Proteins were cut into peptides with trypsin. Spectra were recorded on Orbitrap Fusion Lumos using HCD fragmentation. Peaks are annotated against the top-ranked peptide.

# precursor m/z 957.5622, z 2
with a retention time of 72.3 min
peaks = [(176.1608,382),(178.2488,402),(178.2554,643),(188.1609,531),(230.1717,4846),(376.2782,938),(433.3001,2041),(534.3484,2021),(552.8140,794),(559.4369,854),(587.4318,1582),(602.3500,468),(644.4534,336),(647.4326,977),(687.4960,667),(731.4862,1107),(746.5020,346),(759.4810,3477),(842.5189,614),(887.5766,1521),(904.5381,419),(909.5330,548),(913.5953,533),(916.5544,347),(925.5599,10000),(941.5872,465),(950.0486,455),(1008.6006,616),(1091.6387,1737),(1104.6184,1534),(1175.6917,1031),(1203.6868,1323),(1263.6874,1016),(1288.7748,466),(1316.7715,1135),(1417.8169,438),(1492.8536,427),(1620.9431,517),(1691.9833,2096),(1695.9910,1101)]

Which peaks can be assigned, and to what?
y1 at 376.2782 | y2 at 433.3001 | y3 at 534.3484 | y4 at 647.4326 | y5 at 746.5020 | y6 at 909.5330 | y7 at 1008.6006 | b1 at 587.4318 | b2 at 644.4534 | b3 at 759.4810 | y8-CH4SO at 1091.6387 | y10-CH4SO at 1263.6874 | b4-CH4SO at 842.5189 | b5-CH4SO at 941.5872 | b6-CH4SO at 1104.6184 | b7-CH4SO at 1203.6868 | b8-CH4SO at 1316.7715 | b9-CH4SO at 1417.8169 | a1 at 559.4369 | a3 at 731.4862 | parent-CH4SO++ at 925.5599 | tag ion at 230.1717

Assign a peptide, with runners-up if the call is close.
[TMT6plex]-K[TMT6plex]GDM[Oxidation]VM[Dioxidation]VITGK[TMT6plex]
Estimated confidence: highly likely, 90%
Lower-ranked matches: -

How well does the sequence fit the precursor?
The expected m/z is 957.5540, making the error +8.6 ppm.

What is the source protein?
Large ribosomal subunit protein uL24 (rplX, Q250M1), residues 12 to 22.

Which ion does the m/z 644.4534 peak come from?
Assignment for m/z 644.4534: b2, i.e. the first 2 residues (KG), charge 1+.

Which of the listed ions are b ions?
b1, b2 and b3.